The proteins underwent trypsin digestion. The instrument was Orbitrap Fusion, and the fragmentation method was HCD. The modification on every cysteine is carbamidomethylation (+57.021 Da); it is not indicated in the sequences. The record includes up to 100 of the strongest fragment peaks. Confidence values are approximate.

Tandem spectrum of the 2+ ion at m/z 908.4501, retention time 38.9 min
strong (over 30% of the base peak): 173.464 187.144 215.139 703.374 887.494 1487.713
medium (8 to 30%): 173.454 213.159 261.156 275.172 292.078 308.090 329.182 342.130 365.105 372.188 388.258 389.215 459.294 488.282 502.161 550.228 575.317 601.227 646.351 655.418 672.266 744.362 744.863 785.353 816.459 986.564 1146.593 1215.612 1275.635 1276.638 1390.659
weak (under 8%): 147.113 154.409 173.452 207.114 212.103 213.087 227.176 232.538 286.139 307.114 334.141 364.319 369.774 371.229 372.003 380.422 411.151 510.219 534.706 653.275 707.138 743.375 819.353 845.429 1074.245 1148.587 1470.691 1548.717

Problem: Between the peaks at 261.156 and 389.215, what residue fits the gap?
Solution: The separation is 128.059, consistent with glutamine (Q) at residue mass 128.059.

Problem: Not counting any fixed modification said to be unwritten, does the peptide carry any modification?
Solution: No.

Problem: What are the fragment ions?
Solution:
m/z 703.374: y8
m/z 887.494: y10
m/z 187.144: a2
m/z 215.139: b2
m/z 1487.713: y15
m/z 816.459: y9
m/z 986.564: y11
m/z 1146.593: y12
m/z 261.156: y3
m/z 329.182: b3
m/z 342.130: internal-PDE
m/z 389.215: y4
m/z 575.317: y6
m/z 672.266: internal-PDECVA
m/z 1276.638: y13 isotope
m/z 1390.659: y14
m/z 601.227: internal-PDECV
m/z 1275.635: y13
m/z 502.161: internal-PDEC
m/z 488.282: y5
m/z 646.351: y7
m/z 744.863: y15^2 isotope
m/z 744.362: y15^2
m/z 372.188: y4-NH3
m/z 147.113: y1
m/z 212.103: internal-NP
m/z 213.087: internal-PD
m/z 653.275: b6-NH3
m/z 1470.691: y15-NH3

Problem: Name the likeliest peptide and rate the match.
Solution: {"TLNPDECVAIGASVQGGK": "99%"}